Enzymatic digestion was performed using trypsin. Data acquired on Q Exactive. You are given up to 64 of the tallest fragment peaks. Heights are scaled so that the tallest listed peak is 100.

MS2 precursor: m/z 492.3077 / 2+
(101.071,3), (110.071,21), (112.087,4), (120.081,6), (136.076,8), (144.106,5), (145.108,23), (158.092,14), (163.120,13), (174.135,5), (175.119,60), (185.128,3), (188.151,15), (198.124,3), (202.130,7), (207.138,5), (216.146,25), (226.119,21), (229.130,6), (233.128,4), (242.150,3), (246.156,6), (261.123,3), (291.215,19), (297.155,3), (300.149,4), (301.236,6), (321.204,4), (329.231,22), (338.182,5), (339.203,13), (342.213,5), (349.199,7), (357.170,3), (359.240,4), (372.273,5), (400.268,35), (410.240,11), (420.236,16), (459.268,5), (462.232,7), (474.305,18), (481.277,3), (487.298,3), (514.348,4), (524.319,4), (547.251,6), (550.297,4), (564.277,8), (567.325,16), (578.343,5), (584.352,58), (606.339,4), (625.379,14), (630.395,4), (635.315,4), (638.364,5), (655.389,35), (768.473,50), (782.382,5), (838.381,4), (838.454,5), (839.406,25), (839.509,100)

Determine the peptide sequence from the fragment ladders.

The neutral mass of the precursor (m/z 492.3077, 2+) is 982.601 Da.

For the y series, read from the C-terminus and start from water plus a proton (19.018):
y1 175.119: +156.101 = R
y2 246.156: +71.037 = A
y3 359.240: +113.084 = L/I
y4 487.298: +128.058 = Q
y5 584.352: +97.054 = P
y6 655.389: +71.037 = A
y7 768.473: +113.084 = L/I
From the last y ion to the intact peptide (MH+): 215.14 = A with the terminal +144.10

b-ion series, N-terminus onward, starting at 1.007 (a proton):
b1 216.146: +215.139 = A with the terminal +144.10
b2 329.231: +113.085 = L/I
b3 400.268: +71.037 = A
b5 625.379: +225.111 = perhaps P + Q (order unknown)
(MH+ - H2O) less the final b ion: 340.22 = an unresolved gap

The spectrum is assigned to (itraq4)-ALAPQLAR, calculated mass 982.605 Da. Caveat: nothing in these steps tells L from I.

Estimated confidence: very strong, 99%
Fragment annotation: 175.119 (y1+), 584.352 (y5+), 768.473 (y7+), 400.268 (b3+), 655.389 (y6+), 216.146 (b1+), 145.108 (cleaved tag), 329.231 (b2+), 226.119 (int PQ), 567.325 (y5-NH3+), 188.151 (a1+), 625.379 (b5+), 158.092 (y1-NH3+), 339.203 (int PQL), 410.240 (int LAPQ), 246.156 (y2+), 301.236 (a2+), 229.130 (y2-NH3+), 342.213 (y3-NH3+), 372.273 (a3+), 638.364 (y6-NH3+), 359.240 (y3+), 112.087 (Imm-R-NH3), 297.155 (int APQ), 101.071 (Imm-Q), 487.298 (y4+), 198.124 (int PQ-CO), 185.128 (int LA), 242.150 (int QL)